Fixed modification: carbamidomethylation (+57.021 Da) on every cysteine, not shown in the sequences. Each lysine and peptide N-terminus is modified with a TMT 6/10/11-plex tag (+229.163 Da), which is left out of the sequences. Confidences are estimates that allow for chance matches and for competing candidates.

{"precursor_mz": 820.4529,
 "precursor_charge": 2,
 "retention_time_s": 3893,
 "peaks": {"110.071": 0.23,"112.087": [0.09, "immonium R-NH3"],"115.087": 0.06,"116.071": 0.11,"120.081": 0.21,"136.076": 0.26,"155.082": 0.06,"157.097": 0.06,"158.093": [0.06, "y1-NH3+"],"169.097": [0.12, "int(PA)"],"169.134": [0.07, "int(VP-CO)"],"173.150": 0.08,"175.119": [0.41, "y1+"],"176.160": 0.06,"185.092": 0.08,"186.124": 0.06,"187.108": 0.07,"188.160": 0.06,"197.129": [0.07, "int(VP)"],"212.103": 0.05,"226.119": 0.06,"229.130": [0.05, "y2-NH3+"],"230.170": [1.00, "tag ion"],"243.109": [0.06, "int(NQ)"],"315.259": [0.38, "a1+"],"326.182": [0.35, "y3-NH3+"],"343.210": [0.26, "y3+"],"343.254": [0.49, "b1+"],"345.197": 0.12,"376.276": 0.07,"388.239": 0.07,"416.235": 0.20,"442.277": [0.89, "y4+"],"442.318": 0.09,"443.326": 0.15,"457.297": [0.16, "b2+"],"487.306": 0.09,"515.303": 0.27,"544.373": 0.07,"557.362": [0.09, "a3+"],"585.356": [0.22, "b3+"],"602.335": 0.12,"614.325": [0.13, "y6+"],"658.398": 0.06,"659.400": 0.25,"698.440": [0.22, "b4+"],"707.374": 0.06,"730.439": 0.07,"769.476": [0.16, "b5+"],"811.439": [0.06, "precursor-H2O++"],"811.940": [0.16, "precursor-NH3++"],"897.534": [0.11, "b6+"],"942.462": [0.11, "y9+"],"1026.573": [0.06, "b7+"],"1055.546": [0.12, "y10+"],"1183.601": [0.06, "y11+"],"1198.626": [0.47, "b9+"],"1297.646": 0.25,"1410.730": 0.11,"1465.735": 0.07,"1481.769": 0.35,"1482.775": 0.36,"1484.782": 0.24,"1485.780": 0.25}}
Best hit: INQLAQEGDVPAR
Posterior probability: 99%
Molecular formula: C67[13C]4H119N20[15N]O23
Theoretical neutral mass: 1638.8892 Da
Precursor mass error: +1.2 ppm
Bonds covered: 10 of 12
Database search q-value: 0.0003
Protein: HlyC/CorC family transporter (Synpcc7942_2595, Q31JZ4)
Residues: 58-70
Species: Synechococcus elongatus
Residues the ladder does not order: G8-D9, P11-A12

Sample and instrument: The material is from Synechococcus elongatus PCC 7942 = FACHB-805. Experimental condition: strain: PCC 7942; time: dawn; extract: insoluble pellet fraction. The protease used was trypsin. Precursors were fragmented using HCD; instrument: Orbitrap Fusion Lumos.